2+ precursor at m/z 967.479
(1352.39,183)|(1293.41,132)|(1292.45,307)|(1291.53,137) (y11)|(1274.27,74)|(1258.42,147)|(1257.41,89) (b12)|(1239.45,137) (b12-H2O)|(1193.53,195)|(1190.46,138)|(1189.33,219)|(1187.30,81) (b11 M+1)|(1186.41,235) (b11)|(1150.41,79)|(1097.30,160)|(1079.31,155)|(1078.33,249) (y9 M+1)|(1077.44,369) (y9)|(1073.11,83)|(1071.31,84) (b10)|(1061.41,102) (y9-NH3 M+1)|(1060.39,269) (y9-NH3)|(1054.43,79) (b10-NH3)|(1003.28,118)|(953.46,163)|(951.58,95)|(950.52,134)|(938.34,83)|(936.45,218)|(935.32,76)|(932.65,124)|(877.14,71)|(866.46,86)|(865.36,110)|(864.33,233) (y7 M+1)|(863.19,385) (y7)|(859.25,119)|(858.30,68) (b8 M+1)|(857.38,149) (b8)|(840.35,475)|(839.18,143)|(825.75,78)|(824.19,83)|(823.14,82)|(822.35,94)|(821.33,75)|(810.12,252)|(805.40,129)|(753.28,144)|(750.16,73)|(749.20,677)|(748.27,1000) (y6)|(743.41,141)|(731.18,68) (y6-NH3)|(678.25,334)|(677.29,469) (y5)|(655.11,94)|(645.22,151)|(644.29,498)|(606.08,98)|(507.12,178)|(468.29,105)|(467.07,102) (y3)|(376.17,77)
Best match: SNNPTETLITDAPIYER
Estimated confidence: very high
PTMs: none; Chemical formula: C83H132N22O31

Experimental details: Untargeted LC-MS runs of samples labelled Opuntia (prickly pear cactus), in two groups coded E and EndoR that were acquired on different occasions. Proteolytic enzyme: trypsin. Ion dissociation was performed by CID. The fragment scans are low resolution (about ±0.5 m/z).